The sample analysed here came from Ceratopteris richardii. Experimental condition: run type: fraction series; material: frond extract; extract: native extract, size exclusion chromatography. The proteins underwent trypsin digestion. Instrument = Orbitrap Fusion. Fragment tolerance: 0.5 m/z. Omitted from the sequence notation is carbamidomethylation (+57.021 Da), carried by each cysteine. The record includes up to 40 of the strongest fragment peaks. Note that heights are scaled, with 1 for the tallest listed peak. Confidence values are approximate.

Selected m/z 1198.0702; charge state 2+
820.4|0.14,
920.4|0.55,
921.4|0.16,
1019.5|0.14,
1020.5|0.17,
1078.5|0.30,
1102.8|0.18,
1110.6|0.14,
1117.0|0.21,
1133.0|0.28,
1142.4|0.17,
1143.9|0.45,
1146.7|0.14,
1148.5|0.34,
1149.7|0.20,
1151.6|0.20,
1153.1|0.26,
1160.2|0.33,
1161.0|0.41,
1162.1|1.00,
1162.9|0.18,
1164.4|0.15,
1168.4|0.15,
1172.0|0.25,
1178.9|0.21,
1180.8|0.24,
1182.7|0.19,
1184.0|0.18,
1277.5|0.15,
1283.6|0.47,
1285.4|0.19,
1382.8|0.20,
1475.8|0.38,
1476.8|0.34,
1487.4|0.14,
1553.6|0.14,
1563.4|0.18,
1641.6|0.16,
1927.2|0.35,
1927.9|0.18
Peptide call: VAAQVDDGPCVTYVGNGGAGNFVK
Conf.: strong, 90%
Also possible: -
Mods: only the fixed ones | Monoisotopic mass: 2394.1274 Da | Mass error: -0.7 ppm | Explained intensity: 32% | Bonds covered: 8 of 23 | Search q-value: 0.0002 | Protein match: 6-phosphogluconate dehydrogenase, decarboxylating (KP509_22G077800, A0A8T2S9H1) | Species: Ceratopteris richardii | Measured neutral mass: 2394.126 Da | Order not shown by the fragments: A2-V5, D6-G8, P9-C10, G15-K24
Matched peaks:
820.4,y16++
920.4,y10
921.4,y10 13C
1019.5,y11
1148.5,y23++
1182.7,y12
1283.6,y13
1382.8,y14
1475.8,b14
1476.8,b14 13C
1927.2,y19